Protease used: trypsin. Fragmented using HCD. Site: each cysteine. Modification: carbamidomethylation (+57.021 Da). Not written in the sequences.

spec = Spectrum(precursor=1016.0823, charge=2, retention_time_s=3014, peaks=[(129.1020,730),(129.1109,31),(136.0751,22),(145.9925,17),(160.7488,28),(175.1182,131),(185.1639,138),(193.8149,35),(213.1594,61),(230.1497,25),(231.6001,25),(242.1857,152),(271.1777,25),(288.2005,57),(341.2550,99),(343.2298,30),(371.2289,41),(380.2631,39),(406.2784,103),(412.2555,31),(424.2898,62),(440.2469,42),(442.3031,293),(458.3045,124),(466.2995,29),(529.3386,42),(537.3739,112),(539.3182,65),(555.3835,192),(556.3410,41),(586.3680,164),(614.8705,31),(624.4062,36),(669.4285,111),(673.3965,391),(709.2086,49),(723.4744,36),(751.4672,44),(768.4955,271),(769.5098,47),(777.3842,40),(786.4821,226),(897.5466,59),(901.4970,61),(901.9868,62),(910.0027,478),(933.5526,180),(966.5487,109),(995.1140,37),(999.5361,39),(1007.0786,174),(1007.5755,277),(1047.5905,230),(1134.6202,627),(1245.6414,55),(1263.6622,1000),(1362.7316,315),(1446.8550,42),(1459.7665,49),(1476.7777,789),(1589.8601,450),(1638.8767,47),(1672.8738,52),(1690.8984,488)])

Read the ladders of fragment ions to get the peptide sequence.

For precursor m/z 1016.0823 and charge 2+: neutral mass 2030.150 Da.

Reading from the C-terminal end, the y series starts at water plus a proton (19.018):
y1 175.1182: +156.1004 = R
y2 288.2005: +113.0823 = L/I
y4 458.3045: +170.1040 = a gap consistent with A + V, or G + L/I
y5 529.3386: +71.0341 = A
y6 586.3680: +57.0294 = G
y7 673.3965: +87.0285 = S
y8 786.4821: +113.0856 = L/I
y9 933.5526: +147.0705 = F
y10 1047.5905: +114.0379 = N
y11 1134.6202: +87.0297 = S
y12 1263.6622: +129.0420 = E
y13 1362.7316: +99.0694 = V
y14 1476.7777: +114.0461 = N
y15 1589.8601: +113.0824 = L/I
y16 1690.8984: +101.0383 = T
MH+ - last y ion: 340.26 = residues not identified by this step

b series read N-terminus first; origin at a proton (1.007):
b2 213.1594: +212.1521 = a gap consistent with L/I + V
b3 341.2550: +128.0956 = K
b4 442.3031: +101.0481 = T
b5 555.3835: +113.0804 = L/I
b6 669.4285: +114.0450 = N
b7 768.4955: +99.0670 = V
b8 897.5466: +129.0511 = E

What the steps support is [212.1521 Da]KTLNVESNFLSGA[170.1040 Da]LR; they leave the rest open. Any L could be I.

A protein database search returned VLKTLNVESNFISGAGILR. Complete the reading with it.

Gap 212.1521 -> VL (212.152)
Gap 170.1040 -> GI (170.106)
The peptide's calculated mass is 2030.152 Da.

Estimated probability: 99%
Labelled peaks: 175.12 is y1; 185.16 is a2; 213.16 is b2; 230.15 is int. KT; 242.19 is int. LK; 271.18 is y2-NH3; 288.20 is y2; 341.26 is b3; 343.23 is int. LKT; 424.29 is b4-H2O; 442.30 is b4; 458.30 is y4; 529.34 is y5; 537.37 is b5-H2O; 555.38 is b5; 586.37 is y6; 669.43 is b6; 673.40 is y7; 751.47 is b7-NH3; 768.50 is b7; 786.48 is y8; 897.55 is b8; 901.50 is y17-NH3(2+); 910.00 is y17(2+); 933.55 is y9; 966.55 is y18(2+); 1007.08 is p-H2O(2+); 1007.58 is p-NH3(2+); 1047.59 is y10; 1134.62 is y11; 1245.64 is y12-H2O; 1263.66 is y12; 1362.73 is y13; 1459.77 is y14-NH3; 1476.78 is y14; 1589.86 is y15; 1672.87 is y16-H2O; 1690.90 is y16